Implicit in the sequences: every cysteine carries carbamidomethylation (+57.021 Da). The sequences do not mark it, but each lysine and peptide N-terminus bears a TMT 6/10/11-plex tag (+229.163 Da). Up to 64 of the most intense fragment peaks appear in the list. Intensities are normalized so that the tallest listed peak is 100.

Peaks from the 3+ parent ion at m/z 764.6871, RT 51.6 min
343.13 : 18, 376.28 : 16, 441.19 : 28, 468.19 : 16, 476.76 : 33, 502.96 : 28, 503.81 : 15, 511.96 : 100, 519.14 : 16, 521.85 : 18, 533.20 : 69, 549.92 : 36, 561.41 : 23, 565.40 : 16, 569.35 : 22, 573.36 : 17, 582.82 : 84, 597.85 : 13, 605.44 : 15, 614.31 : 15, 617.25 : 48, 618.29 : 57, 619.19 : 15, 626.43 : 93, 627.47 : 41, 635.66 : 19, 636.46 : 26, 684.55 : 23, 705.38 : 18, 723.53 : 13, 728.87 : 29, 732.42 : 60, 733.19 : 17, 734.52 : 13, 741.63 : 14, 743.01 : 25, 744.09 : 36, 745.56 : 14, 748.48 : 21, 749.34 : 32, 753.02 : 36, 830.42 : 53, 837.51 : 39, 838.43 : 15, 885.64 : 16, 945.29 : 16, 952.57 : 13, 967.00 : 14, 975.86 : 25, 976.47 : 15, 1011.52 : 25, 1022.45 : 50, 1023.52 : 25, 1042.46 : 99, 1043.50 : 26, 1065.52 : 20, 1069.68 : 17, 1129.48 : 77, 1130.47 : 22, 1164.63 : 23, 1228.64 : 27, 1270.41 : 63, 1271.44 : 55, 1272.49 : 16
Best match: M(+15.99)GGGGTM(+15.99)NMGDPYGSGGQK, toss-up; else M(+15.99)GGGGTMNM(+15.99)GDPYGSGGQK, long shot; else MGGGGTM(+15.99)NM(+15.99)GDPYGSGGQK, long shot
Species: Mus musculus
Identified fragments, taking the likeliest candidate:
343.13 : 18 (none), 376.28 : 16 (y1), 441.19 : 28 (none), 468.19 : 16 (none), 476.76 : 33 (none), 502.96 : 28 (none), 503.81 : 15 (none), 511.96 : 100 (y8(2+)), 519.14 : 16 (none), 521.85 : 18 (none), 533.20 : 69 (none), 549.92 : 36 (b9(2+)), 561.41 : 23 (y3), 565.40 : 16 (none), 569.35 : 22 (y9(2+) or b10-18(2+)), 573.36 : 17 (none), 582.82 : 84 (none), 597.85 : 13 (y10(2+)), 605.44 : 15 (none), 614.31 : 15 (none), 617.25 : 48 (none), 618.29 : 57 (y4), 619.19 : 15 (y4 iso1), 626.43 : 93 (none), 627.47 : 41 (none), 635.66 : 19 (b11(2+)), 636.46 : 26 (none), 684.55 : 23 (b12(2+)), 705.38 : 18 (y5), 723.53 : 13 (none), 728.87 : 29 (none), 732.42 : 60 (none), 733.19 : 17 (none), 734.52 : 13 (none), 741.63 : 14 (none), 743.01 : 25 (none), 744.09 : 36 (none), 745.56 : 14 (none), 748.48 : 21 (none), 749.34 : 32 (none), 753.02 : 36 (none), 830.42 : 53 (none), 837.51 : 39 (none), 838.43 : 15 (none), 885.64 : 16 (none), 945.29 : 16 (none), 952.57 : 13 (none), 967.00 : 14 (none), 975.86 : 25 (none), 976.47 : 15 (none), 1011.52 : 25 (none), 1022.45 : 50 (y8), 1023.52 : 25 (y8 iso1), 1042.46 : 99 (none), 1043.50 : 26 (none), 1065.52 : 20 (none), 1069.68 : 17 (none), 1129.48 : 77 (none), 1130.47 : 22 (none), 1164.63 : 23 (none), 1228.64 : 27 (none), 1270.41 : 63 (b11), 1271.44 : 55 (b11 iso1), 1272.49 : 16 (none)

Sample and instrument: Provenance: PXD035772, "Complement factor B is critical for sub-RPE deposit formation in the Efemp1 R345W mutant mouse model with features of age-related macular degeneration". This one is from Mus musculus. Enzymatic digestion was performed using trypsin. Acquisition: CID on Orbitrap Fusion Lumos. MS2 resolution: low (0.5 m/z tolerance).